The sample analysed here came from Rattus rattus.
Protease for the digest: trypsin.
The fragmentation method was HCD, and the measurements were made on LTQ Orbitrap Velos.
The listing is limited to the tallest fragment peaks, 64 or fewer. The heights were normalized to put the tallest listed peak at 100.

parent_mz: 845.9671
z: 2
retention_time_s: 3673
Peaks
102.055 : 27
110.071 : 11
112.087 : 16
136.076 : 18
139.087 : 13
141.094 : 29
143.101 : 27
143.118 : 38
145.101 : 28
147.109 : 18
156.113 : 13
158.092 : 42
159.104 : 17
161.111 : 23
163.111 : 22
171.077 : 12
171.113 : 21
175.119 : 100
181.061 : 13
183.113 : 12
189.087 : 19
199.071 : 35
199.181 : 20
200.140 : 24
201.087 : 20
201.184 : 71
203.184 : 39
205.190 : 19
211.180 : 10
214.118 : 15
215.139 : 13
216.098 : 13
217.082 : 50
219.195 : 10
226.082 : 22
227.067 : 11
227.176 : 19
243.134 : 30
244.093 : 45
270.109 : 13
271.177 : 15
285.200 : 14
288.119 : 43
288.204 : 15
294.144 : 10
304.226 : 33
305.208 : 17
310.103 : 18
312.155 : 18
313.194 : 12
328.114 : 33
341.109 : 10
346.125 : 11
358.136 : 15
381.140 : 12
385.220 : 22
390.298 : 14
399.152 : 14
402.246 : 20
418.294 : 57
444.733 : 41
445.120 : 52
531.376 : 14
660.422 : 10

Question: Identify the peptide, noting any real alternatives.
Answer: (+304.21)-LLESEAVNENLR 99%

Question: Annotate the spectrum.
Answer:
immonium E 102.06
immonium R-NH3 112.09
y1-NH3 158.09
y1 175.12
SEA-H2O internal 270.11
y2-NH3 271.18
SEA internal 288.12
y2 288.20
whole tag 305.21
ESE-H2O internal 328.11
ESE internal 346.13
NEN internal 358.14
y3-NH3 385.22
a1 390.30
y3 402.25
b1 418.29
b2 531.38
b3 660.42

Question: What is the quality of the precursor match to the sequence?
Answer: The m/z calculates to 845.9675, so the error is -0.5 ppm.